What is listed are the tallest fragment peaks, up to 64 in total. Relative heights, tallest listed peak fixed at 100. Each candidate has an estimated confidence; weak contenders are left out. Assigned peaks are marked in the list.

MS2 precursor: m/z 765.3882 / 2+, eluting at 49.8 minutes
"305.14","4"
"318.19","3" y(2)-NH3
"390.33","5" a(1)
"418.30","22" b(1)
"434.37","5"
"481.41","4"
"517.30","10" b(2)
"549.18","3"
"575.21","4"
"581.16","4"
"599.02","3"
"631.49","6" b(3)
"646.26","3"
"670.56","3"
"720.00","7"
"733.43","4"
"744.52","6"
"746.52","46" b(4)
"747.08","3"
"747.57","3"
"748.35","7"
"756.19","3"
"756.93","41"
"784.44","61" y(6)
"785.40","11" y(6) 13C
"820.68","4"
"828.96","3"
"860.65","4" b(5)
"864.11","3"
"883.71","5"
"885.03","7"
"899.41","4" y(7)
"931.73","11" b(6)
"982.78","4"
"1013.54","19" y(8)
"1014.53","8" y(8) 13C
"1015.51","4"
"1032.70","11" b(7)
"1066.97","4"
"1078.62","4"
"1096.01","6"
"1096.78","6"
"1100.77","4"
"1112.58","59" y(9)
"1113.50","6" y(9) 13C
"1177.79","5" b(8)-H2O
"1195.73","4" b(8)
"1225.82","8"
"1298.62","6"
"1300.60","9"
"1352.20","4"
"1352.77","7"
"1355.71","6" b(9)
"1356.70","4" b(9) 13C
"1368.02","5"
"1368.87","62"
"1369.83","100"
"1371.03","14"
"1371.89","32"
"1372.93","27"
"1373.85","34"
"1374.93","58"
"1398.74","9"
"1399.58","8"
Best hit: (tmtpro)-IVNDNATYC(cam)R - secure, 99%
Elemental formula: C58[13C]7H105N17[15N]2O21S | Calculated monoisotopic mass: 1528.7629 Da | Mass error: -0.7 ppm | Bonds covered: 9 of 9 | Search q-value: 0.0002 | Protein match: Nucleolar protein 56 (Nop56, Q9D6Z1) | Protein positions: 203-212 | Precursor neutral mass: 1528.762 Da

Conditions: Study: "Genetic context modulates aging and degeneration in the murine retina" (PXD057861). The sample derives from Mus musculus. The digestion used trypsin. Data were collected with CID fragmentation on Orbitrap Eclipse. Fragment m/z values are accurate only to about 0.5.